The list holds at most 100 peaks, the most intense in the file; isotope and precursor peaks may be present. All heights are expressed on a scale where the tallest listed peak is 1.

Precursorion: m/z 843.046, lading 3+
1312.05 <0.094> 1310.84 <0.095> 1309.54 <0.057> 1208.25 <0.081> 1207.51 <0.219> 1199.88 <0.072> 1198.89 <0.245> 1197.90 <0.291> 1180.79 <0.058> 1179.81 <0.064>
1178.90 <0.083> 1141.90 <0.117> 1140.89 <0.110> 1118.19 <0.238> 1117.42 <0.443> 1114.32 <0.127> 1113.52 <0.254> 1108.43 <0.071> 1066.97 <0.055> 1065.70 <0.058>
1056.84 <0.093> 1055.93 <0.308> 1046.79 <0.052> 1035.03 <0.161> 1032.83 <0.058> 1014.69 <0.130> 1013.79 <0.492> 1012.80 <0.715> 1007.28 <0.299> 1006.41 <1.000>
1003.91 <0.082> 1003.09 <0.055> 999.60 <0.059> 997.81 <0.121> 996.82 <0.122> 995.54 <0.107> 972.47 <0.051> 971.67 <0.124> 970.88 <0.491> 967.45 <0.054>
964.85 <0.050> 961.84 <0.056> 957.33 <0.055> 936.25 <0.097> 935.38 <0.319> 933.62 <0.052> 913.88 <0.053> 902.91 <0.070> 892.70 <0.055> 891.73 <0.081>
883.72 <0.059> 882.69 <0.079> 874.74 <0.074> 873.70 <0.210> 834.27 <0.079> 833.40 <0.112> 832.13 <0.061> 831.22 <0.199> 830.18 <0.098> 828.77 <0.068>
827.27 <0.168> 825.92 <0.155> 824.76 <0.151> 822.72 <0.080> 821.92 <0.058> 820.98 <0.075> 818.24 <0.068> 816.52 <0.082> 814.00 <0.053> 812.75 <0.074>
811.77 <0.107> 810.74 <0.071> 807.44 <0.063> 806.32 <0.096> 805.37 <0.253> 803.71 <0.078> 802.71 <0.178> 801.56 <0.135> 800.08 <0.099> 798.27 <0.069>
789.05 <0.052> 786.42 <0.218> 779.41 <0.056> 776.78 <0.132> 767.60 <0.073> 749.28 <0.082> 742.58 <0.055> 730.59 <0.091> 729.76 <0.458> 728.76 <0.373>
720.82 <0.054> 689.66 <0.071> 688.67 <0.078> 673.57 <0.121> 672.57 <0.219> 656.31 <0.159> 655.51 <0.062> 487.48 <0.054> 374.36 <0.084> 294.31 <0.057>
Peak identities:
800.08  b15++
827.27  y13++
935.38  y15++
970.88  y16++
1003.91  b18++
1006.41  y17++
1055.93  y18++
1113.52  y19++
1117.42  b20++
1178.90  y20++
1207.51  y21++
Potential peptides:
* IGMDVAASEFHTSDHQ[Deamidated]YDLDFK: tentative, 55%
Neutral mass: 2526.116 Da

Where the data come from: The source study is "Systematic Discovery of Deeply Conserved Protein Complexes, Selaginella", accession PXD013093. The sample analysed here came from Selaginella moellendorffii. The sample: run type: fraction series; material: green tissue; extract: native protein extract, size exclusion chromatography; fraction: SEC fraction 26. Peptides were produced with trypsin as the protease. Mass spectrometer used: Orbitrap Fusion Lumos. Low-resolution MS/MS; allow 0.5 m/z on fragment masses.